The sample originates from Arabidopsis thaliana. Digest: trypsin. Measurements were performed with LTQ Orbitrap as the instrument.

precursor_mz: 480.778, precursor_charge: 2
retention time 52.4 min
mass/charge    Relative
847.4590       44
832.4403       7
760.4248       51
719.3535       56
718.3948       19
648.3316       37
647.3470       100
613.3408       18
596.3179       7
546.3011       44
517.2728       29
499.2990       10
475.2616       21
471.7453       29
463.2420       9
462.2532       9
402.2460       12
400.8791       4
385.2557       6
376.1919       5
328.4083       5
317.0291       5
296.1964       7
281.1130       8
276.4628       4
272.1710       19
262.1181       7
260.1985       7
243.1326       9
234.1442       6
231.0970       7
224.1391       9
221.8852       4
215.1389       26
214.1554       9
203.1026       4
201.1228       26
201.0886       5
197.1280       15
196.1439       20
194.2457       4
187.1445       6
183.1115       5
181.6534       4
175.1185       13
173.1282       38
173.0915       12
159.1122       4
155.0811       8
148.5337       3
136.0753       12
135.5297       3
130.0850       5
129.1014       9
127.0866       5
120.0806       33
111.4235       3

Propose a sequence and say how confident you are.
1. LSITAVNSR | 99%

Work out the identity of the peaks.
y1+ at 175.1185; y3+ at 376.1919; y4+ at 475.2616; y5+ at 546.3011; y6+ at 647.3470; y7+ at 760.4248; y8+ at 847.4590; b2+ at 201.1228; b2-H2O+ at 183.1115; b3-H2O+ at 296.1964; a2+ at 173.1282

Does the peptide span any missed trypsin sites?
The peptide contains none.

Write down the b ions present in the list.
b2.

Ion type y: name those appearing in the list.
y1, y3, y4, y5, y6, y7 and y8.

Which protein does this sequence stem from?
At3g57000 (F24I3.80, Q9M1J8), residues 193 to 201 (not unique: other genes encoding it, 2).